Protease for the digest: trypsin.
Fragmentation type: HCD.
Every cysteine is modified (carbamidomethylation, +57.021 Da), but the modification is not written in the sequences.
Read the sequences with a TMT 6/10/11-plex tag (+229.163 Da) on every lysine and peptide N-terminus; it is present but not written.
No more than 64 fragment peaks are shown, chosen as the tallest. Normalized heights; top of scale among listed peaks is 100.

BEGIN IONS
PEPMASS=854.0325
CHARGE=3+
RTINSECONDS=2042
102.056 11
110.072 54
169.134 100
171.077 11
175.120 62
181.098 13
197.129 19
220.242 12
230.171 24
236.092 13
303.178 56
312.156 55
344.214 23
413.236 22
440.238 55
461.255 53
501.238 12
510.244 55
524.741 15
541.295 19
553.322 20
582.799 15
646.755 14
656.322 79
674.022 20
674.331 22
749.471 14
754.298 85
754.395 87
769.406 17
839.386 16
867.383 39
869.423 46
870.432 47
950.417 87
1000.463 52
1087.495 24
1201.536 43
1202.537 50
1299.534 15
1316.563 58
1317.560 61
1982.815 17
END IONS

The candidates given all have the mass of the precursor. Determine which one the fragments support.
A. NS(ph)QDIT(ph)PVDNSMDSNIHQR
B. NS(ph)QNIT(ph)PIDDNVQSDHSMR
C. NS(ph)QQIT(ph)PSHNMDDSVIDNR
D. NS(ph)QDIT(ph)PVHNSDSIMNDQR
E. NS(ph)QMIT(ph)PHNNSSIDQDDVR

The answer is NS(ph)QDIT(ph)PVDNSMDSNIHQR, option A.

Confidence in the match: 99%
Fragment matches: {"110.07": "Imm-H", "169.13": "internal-PV-CO", "175.12": "y1", "197.13": "internal-PV", "230.17": "intact tag", "303.18": "y2", "312.16": "internal-PVD", "344.21": "b1", "413.24": "b2-H3PO4", "440.24": "y3", "541.30": "b3-H3PO4", "553.32": "y4", "656.32": "b4-H3PO4", "754.30": "b4", "754.40": "y6", "769.41": "b5-H3PO4", "839.39": "a5", "867.38": "b5", "869.42": "y7", "870.43": "y7 iso1", "950.42": "b6-H3PO4", "1000.46": "y8", "1087.50": "y9", "1201.54": "y10", "1202.54": "y10 iso1", "1299.53": "y11-NH3", "1316.56": "y11", "1317.56": "y11 iso1"}